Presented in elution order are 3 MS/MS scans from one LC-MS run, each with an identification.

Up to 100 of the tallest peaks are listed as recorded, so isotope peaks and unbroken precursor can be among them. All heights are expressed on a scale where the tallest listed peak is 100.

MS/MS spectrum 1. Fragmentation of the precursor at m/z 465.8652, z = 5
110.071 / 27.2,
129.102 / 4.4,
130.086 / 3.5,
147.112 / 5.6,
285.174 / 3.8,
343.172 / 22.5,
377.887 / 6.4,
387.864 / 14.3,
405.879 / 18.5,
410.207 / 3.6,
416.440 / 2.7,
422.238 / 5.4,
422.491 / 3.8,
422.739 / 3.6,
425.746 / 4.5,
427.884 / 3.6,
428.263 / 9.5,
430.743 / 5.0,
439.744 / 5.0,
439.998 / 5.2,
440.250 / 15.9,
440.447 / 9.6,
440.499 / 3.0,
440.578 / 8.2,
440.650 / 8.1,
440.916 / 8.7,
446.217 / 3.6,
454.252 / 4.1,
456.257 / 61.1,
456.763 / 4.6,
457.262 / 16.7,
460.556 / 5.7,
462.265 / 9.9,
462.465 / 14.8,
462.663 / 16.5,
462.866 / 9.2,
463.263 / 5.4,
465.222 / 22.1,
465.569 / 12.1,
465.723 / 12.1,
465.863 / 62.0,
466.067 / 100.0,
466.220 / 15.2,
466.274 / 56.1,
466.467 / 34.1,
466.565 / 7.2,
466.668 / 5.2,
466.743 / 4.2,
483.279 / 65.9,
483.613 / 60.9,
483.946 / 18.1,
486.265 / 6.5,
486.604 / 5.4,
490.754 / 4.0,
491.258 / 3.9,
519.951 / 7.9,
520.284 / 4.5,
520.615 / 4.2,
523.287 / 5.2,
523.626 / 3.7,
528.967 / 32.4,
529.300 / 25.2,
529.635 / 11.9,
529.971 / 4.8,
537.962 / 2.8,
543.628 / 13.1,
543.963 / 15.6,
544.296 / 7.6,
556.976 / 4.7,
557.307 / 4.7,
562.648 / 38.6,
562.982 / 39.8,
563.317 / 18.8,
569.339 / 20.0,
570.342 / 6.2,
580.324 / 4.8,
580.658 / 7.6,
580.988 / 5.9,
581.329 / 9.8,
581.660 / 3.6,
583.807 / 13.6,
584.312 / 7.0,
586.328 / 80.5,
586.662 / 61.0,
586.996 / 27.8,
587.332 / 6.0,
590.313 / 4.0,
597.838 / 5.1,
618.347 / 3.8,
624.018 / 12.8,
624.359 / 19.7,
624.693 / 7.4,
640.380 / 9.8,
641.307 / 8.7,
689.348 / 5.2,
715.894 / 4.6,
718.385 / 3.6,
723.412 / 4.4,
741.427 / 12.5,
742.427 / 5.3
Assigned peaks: [(147.11, "y1"), (597.84, "y11++"), (483.28, "y13+++"), (528.97, "y14+++"), (562.65, "y15+++"), (586.33, "y16+++"), (624.02, "y17+++"), (343.17, "b3"), (456.26, "b4"), (569.34, "b5"), (285.17, "b5++"), (640.38, "b6"), (741.43, "b7"), (439.74, "b8++"), (377.89, "b10+++"), (129.10, "y1-H2O"), (130.09, "y1-NH3"), (715.89, "y13-NH3++"), (723.41, "b7-H2O"), (430.74, "b8-H2O++"), (428.26, "a4"), (462.27, "precursor-H2O^5"), (462.47, "precursor-NH3^5"), (465.86, "precursor^5"), (110.07, "Imm-H"), (457.26, "b4 M+1"), (462.66, "precursor-NH3^5 M+1"), (462.87, "precursor-NH3^5 M+2"), (466.07, "precursor^5 M+1"), (483.61, "y13+++ M+1"), (483.95, "y13+++ M+2"), (529.30, "y14+++ M+1"), (529.64, "y14+++ M+2"), (529.97, "y14+++ M+3"), (562.98, "y15+++ M+1"), (563.32, "y15+++ M+2"), (570.34, "b5 M+1"), (586.66, "y16+++ M+1"), (587.00, "y16+++ M+2"), (587.33, "y16+++ M+3"), (742.43, "b7 M+1")]
Top candidate: REGLLATHPRPGQERPGVARK
ID confidence: fairly confident
PTMs: none
Calculated monoisotopic mass: 2324.2938 Da
Cleavages seen: 8 of 20
Precursor neutral mass: 2324.290 Da
Residues whose order the peaks leave open: R1-G3, P9-R10, P11-R20

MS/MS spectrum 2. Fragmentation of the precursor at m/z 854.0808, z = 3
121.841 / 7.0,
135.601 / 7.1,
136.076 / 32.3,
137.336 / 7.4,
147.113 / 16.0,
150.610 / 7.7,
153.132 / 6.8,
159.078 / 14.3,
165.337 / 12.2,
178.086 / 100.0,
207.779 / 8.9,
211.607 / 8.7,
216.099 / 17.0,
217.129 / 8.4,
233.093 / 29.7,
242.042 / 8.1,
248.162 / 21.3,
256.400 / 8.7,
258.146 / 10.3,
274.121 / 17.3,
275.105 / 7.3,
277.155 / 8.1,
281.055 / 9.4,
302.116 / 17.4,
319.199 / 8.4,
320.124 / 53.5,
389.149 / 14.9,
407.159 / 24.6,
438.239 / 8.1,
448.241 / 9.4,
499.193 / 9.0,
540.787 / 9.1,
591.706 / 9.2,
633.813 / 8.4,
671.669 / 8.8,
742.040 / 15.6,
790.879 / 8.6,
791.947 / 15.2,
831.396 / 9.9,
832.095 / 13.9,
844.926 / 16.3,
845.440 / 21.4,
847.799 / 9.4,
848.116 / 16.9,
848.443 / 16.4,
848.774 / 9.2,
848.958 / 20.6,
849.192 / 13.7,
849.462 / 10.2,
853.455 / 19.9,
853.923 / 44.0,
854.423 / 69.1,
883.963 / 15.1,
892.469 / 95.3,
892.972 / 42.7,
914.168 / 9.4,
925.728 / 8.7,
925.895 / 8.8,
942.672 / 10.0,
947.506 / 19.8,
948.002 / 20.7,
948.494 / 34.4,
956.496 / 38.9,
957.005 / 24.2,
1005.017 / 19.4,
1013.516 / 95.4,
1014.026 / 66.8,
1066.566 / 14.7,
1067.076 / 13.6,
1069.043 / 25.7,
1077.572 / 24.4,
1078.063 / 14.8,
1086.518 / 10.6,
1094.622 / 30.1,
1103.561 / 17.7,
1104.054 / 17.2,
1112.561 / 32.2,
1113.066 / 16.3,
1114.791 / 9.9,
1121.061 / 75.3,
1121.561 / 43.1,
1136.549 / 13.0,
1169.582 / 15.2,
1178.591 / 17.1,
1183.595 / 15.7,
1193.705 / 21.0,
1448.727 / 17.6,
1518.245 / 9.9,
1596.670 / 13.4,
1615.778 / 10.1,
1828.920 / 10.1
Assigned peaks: [(147.11, "y1"), (248.16, "y2"), (319.20, "y3"), (448.24, "y4"), (1094.62, "y9"), (1193.71, "y10"), (791.95, "y13++"), (848.96, "y14++"), (892.47, "y15++"), (956.50, "y16++"), (1013.52, "y17++"), (1077.57, "y18++"), (1121.06, "y19++"), (320.12, "b2"), (407.16, "b3"), (883.96, "y15-NH3++"), (947.51, "y16-H2O++"), (1005.02, "y17-NH3++"), (1069.04, "y18-NH3++"), (1112.56, "y19-NH3++"), (1169.58, "y20-NH3++"), (302.12, "b2-H2O"), (389.15, "b3-H2O"), (178.09, "a1"), (216.10, "int(SQ)"), (277.16, "int(LY)"), (136.08, "Imm-Y"), (849.46, "y14++ M+1"), (892.97, "y15++ M+1"), (948.00, "y16-H2O++ M+1"), (957.01, "y16++ M+1"), (1014.03, "y17++ M+1"), (1113.07, "y19-NH3++ M+1"), (1121.56, "y19++ M+1")]
Top candidate: (ac)-YNSQNQSNNQFVLYRITEATK
ID confidence: confident
PTMs: acetylation on the N-terminus
Calculated monoisotopic mass: 2559.2354 Da
Cleavages seen: 13 of 20
Precursor neutral mass: 2559.221 Da
Residues whose order the peaks leave open: Y1-N2, N9-F11, L13-T17

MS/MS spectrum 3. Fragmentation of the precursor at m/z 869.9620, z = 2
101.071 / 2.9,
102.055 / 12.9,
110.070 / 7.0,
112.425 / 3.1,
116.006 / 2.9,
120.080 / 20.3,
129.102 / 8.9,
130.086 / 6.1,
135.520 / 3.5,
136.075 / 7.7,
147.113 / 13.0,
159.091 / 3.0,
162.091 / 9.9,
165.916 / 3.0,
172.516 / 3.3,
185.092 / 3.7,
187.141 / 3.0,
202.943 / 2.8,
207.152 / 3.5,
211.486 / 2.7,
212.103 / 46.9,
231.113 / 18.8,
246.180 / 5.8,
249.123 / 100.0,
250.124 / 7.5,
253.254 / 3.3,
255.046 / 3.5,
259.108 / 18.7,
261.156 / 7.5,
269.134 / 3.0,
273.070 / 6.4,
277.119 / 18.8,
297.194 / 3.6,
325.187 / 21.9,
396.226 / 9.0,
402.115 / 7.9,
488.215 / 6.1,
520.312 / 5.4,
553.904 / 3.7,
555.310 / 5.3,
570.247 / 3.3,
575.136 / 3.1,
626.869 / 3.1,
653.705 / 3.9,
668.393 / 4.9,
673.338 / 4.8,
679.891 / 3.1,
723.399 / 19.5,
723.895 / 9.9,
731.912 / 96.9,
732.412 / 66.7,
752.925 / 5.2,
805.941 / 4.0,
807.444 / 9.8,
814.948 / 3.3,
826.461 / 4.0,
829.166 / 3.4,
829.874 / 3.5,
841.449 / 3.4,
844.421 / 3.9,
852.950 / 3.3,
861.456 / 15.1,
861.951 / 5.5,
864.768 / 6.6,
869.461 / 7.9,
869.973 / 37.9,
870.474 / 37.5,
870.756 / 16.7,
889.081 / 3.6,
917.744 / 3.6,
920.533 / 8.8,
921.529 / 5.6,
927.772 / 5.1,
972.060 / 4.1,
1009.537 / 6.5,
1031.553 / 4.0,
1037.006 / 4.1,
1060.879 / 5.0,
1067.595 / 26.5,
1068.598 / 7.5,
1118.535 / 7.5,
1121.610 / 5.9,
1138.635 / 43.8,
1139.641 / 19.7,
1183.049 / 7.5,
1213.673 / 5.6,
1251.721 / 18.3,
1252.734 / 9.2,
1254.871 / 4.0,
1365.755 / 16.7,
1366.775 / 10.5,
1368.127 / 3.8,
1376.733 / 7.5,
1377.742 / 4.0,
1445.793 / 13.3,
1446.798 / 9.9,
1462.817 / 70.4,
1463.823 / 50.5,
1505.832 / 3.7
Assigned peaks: [(147.11, "y1"), (261.16, "y2"), (807.44, "y6"), (920.53, "y7"), (1067.60, "y8"), (1138.64, "y9"), (1251.72, "y10"), (1365.76, "y11"), (1462.82, "y12"), (731.91, "y12++"), (277.12, "b2"), (488.22, "b4"), (129.10, "y1-H2O"), (130.09, "y1-NH3"), (1121.61, "y9-NH3"), (1445.79, "y12-NH3"), (723.40, "y12-NH3++"), (259.11, "b2-H2O"), (102.06, "a1"), (249.12, "a2"), (861.46, "precursor-NH3++"), (869.97, "precursor++"), (212.10, "int(PN)"), (325.19, "int(PNL)"), (396.23, "int(PNLA)"), (120.08, "Imm-F"), (136.08, "Imm-Y"), (250.12, "a2 M+1"), (723.90, "y12-NH3++ M+1"), (732.41, "y12++ M+1"), (861.95, "precursor-NH3++ M+1"), (870.47, "precursor++ M+1"), (921.53, "y7 M+1"), (1068.60, "y8 M+1"), (1139.64, "y9 M+1"), (1252.73, "y10 M+1"), (1446.80, "y12-NH3 M+1"), (1463.82, "y12 M+1")]
Top candidate: (ac)-SFPNLAFIRLNYNK
ID confidence: confident
PTMs: acetylation on the N-terminus
Calculated monoisotopic mass: 1737.9202 Da
Cleavages seen: 9 of 13
Precursor neutral mass: 1737.909 Da
Residues whose order the peaks leave open: S1-F2, R9-Y12

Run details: The sample derives from Homo sapiens. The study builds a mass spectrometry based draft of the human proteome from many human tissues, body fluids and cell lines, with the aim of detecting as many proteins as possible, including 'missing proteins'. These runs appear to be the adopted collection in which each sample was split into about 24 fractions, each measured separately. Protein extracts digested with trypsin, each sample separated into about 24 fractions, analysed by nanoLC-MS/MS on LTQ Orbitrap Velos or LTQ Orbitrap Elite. For digestion, trypsin was used. Fragment ions were generated by HCD.